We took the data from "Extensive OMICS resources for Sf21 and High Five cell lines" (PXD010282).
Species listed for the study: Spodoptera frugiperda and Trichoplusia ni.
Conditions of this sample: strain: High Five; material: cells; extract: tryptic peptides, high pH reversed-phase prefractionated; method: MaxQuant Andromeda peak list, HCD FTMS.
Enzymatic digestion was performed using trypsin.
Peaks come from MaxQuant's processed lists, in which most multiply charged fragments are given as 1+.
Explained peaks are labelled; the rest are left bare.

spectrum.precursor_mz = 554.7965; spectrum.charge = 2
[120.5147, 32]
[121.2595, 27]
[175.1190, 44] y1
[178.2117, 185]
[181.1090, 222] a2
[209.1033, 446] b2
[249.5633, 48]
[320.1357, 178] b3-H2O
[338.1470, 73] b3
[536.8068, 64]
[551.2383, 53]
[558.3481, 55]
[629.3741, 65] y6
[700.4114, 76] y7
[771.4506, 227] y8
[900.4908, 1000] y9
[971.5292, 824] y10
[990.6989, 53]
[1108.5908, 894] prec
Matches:
1. HAEAAAAQALR (prob. 99%)
Elemental formula: C46H77N17O15; Calculated mass: 1107.5785 Da; Mass error: -0.1 ppm; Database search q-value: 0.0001; Taxon: Trichoplusia ni; Neutral mass: 1107.578 Da